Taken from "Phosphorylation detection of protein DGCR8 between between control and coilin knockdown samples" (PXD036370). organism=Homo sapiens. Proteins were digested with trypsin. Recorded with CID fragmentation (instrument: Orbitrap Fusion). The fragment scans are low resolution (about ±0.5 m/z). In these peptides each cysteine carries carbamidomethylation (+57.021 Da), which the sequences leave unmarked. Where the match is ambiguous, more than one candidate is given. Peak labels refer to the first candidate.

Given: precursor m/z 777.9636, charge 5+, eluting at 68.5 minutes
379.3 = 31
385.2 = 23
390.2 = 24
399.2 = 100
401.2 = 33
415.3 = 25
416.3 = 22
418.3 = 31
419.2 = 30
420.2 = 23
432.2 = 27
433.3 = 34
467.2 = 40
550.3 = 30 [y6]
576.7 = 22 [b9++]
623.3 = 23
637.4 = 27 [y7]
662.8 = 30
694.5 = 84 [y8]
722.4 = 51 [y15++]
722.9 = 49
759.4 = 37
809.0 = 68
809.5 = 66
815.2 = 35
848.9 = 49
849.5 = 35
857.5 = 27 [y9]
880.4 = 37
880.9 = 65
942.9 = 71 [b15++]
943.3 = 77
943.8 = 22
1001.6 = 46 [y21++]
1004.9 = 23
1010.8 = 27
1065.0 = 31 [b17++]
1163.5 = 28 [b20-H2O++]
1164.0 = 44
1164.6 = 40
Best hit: VRPVYNFFECENP[Oxidation]SEPFGASVTIDGVTYGSGTASSK [long shot]; VRP[Oxidation]VYNFFECENPSEPFGASVTIDGVTYGSGTASSK [long shot]
These differ only in where the modification sits.